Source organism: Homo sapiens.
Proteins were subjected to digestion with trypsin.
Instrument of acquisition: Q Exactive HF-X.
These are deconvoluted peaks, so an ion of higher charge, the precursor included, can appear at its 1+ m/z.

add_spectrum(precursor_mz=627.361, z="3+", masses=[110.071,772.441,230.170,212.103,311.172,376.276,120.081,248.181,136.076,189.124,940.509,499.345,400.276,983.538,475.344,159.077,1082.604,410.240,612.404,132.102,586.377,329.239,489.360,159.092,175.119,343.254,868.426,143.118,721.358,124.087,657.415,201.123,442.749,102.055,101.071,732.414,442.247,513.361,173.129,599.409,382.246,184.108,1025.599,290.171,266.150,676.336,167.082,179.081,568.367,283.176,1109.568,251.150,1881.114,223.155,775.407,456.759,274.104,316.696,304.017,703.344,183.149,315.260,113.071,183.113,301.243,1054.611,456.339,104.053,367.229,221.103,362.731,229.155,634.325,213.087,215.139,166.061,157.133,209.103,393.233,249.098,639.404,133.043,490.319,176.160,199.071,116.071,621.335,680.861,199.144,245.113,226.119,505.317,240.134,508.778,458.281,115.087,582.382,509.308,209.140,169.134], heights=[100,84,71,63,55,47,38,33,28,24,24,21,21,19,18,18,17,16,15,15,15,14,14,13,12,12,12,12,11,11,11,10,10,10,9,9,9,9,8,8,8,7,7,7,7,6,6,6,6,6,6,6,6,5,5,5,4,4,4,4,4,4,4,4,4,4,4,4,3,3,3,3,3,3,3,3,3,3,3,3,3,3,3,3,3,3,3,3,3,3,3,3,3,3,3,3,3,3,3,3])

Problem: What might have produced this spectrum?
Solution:
1) [TMT6plex]-VAVSADPNVPNVVVTGL, 0.99

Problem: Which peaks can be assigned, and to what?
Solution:
ion	m/z
y1	132.10
y2	189.12
y3	290.17
b1	329.24
b2	400.28
b3	499.35
b4	586.38
b5	657.42
b6	772.44
b8	983.54
b9	1082.60
b4-H2O	568.37
b5-H2O	639.40
a1	301.24
a9	1054.61
internal-SAD	274.10
internal-PNV	311.17
internal-VPNV	410.24
internal-PNVVV	509.31
internal-PNVPNV	621.34
tag ion	230.17

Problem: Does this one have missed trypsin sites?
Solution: No.

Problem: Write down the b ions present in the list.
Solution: b1, b2, b3, b4, b5, b6, b8 and b9.